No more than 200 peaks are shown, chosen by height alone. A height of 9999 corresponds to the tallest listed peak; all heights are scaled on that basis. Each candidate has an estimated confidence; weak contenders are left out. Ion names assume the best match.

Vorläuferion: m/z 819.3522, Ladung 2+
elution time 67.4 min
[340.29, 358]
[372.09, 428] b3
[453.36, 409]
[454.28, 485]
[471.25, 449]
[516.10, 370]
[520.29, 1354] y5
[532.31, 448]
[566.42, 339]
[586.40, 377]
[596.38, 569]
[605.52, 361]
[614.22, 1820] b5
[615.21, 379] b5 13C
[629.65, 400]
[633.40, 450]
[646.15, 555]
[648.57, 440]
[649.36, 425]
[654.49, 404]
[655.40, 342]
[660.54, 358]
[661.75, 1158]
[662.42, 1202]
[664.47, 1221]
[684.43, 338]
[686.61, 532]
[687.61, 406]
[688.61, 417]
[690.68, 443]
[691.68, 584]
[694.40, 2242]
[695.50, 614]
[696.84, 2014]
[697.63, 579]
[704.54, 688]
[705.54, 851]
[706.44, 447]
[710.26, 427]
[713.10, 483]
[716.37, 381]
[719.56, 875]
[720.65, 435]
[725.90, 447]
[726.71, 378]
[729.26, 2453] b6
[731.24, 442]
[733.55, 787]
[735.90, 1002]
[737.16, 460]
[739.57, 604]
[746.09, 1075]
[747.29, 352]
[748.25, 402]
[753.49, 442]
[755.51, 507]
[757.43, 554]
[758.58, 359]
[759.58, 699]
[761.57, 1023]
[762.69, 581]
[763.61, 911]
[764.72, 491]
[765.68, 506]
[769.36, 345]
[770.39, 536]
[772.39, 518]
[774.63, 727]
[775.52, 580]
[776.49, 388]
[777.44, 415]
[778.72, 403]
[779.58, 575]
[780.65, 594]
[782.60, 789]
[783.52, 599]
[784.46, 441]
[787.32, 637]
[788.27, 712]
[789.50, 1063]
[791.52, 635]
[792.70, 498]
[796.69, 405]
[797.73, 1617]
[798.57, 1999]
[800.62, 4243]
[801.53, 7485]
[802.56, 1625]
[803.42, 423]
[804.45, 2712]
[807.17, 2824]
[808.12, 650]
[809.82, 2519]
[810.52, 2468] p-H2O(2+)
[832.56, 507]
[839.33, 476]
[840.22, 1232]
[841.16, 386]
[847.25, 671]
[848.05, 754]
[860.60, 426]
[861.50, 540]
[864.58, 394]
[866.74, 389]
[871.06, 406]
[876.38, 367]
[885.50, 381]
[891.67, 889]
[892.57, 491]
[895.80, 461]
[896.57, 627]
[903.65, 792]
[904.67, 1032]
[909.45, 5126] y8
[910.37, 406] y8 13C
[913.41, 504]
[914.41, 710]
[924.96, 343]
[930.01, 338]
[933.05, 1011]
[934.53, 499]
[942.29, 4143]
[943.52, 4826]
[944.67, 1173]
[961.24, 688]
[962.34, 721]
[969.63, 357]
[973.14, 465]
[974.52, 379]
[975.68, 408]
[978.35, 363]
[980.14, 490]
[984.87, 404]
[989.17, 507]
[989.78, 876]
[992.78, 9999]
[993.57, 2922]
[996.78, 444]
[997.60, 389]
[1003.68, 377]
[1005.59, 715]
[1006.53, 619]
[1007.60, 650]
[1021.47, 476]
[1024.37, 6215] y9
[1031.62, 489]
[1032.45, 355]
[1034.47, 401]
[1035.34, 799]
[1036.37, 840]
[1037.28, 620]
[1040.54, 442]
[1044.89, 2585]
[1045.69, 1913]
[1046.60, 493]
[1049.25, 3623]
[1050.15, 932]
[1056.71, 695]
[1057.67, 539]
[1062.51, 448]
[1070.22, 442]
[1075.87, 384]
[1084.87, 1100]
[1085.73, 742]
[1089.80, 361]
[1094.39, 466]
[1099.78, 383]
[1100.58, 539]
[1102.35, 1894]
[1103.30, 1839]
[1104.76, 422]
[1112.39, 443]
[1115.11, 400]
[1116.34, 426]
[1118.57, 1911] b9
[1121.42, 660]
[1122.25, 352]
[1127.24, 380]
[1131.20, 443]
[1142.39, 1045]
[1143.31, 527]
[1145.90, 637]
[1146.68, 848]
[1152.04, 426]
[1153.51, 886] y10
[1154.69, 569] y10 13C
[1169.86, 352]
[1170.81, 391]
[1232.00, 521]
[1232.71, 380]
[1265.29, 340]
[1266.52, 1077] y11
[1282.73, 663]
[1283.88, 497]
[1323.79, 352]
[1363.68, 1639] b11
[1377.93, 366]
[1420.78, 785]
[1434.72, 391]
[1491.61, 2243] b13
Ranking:
  EIELEDPYENMGAQ	confident
Molecular formula: C69H104N16O28S | Theoretical neutral mass: 1636.6927 Da | Protein match: Chaperonin GroEL (groEL, A0A1M5YVS5) | Residues: 58-71 | Specificity: one end was not made by the enzyme

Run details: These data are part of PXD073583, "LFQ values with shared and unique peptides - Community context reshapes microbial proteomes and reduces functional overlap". Recorded for this sample: medium: YCFA medium. Digested with trypsin. Spectra were acquired by CID fragmentation. Fragment masses are of low resolution, good to about 0.5 m/z.